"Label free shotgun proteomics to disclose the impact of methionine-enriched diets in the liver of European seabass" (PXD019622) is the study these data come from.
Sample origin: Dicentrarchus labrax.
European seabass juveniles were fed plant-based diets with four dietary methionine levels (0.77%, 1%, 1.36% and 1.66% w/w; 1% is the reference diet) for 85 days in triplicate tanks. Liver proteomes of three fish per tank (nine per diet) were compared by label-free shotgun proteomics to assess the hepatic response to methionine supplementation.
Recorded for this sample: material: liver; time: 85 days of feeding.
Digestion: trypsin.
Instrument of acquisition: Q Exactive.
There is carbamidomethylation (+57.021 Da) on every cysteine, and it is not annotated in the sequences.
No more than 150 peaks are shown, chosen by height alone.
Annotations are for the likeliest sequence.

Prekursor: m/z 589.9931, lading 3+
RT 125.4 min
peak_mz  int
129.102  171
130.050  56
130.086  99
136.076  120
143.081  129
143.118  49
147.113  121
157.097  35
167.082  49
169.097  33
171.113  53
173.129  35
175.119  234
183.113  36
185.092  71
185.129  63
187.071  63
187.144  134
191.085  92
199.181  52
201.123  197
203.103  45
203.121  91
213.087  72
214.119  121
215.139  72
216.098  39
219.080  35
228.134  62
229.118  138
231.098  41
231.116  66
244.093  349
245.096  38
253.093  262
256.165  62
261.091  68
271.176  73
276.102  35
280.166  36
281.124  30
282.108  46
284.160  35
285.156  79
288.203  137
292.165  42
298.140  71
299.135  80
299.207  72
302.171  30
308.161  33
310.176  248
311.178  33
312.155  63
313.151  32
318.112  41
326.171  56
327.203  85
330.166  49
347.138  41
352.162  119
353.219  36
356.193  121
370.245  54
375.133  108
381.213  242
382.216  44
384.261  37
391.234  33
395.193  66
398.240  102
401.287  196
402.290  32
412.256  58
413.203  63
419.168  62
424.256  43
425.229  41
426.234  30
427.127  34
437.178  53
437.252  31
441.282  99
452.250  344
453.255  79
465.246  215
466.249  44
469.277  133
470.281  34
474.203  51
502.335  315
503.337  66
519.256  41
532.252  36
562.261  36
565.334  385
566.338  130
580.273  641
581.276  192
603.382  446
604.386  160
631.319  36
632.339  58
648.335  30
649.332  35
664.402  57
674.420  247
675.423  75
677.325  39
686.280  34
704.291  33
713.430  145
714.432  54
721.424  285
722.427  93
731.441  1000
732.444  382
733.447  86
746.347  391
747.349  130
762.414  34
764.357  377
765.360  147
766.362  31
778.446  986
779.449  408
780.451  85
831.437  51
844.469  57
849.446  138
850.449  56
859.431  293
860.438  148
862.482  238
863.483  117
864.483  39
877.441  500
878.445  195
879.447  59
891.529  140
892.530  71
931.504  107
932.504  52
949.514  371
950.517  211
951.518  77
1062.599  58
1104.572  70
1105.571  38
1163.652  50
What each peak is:
* 147.113 = y1
* 310.176 = y2
* 381.213 = y3
* 452.250 = y4
* 565.334 = y5
* 664.402 = y6
* 721.424 = y7
* 778.446 = y8
* 891.529 = y9
* 229.118 = b2
* 465.246 = b4
* 580.273 = b5
* 677.325 = b6
* 764.357 = b7
* 877.441 = b8
* 1104.572 = b11
* 129.102 = y1-H2O
* 130.086 = y1-NH3
* 292.165 = y2-H2O
* 562.261 = b5-H2O
* 746.347 = b7-H2O
* 859.431 = b8-H2O
* 201.123 = a2
* 437.252 = a4
* 649.332 = a6
* 849.446 = a8
* 143.081 = int. AA
* 143.118 = int. LG-CO
* 157.097 = int. GV
* 167.082 = int. PS-H2O
* 171.113 = int. LG
* 185.092 = int. PS
* 185.129 = int. IA
* 213.087 = int. DP
* 214.119 = int. GGV
* 228.134 = int. LGG
* 253.093 = int. HD
* 256.165 = int. IAA
* 327.203 = int. LGGV
* 352.162 = int. VHD
* 413.203 = int. DPSL
* 437.178 = int. HDPS
* 136.076 = immonium Y
* 311.178 = y2 isotope
* 382.216 = y3 isotope
* 453.255 = y4 isotope
* 466.249 = b4 isotope
* 566.338 = y5 isotope
* 581.276 = b5 isotope
* 722.427 = y7 isotope
* 747.349 = b7-H2O isotope
* 765.360 = b7 isotope
* 766.362 = b7 2nd isotope
* 779.449 = y8 isotope
* 780.451 = y8 2nd isotope
* 850.449 = a8 isotope
* 860.438 = b8-H2O isotope
* 878.445 = b8 isotope
* 879.447 = b8 2nd isotope
* 892.530 = y9 isotope
* 1105.571 = b11 isotope
Call: DLVHDPSLLGGVIAAYK - 99%
Monoisotopic mass: 1766.9567 Da | Share of listed intensity explained: 53% | Bonds covered: 14 of 16